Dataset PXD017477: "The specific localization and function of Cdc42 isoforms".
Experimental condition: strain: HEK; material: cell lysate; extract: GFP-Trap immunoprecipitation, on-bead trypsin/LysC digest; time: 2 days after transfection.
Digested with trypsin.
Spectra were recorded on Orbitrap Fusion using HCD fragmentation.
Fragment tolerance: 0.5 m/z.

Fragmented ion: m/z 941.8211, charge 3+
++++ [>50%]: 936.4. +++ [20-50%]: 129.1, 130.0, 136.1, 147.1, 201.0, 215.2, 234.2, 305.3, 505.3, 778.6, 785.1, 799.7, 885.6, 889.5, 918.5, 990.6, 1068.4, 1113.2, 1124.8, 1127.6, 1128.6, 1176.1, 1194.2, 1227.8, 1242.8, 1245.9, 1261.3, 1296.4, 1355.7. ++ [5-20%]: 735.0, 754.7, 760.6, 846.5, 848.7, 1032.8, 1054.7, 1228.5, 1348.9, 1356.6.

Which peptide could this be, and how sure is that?
TLQQEREDLNKLEVHTEALAAEASK
Certainty: 99%

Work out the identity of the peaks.
147.1 = y1 | 234.2 = y2 | 305.3 = y3 | 505.3 = y5 | 760.6 = y8 | 889.5 = y9 | 990.6 = y10 | 1127.6 = y11 | 785.1 = y21+++ | 215.2 = b2 | 885.6 = b7 | 1227.8 = b10 | 799.7 = b13++ | 1032.8 = b17++ | 1068.4 = b18++ | 1124.8 = b19++ | 129.1 = y1-H2O | 735.0 = y14++ or b12++ | 1355.7 = y13 or b11 | 1128.6 = y11 M+1

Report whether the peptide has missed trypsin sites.
2 missed: after R6 and K11.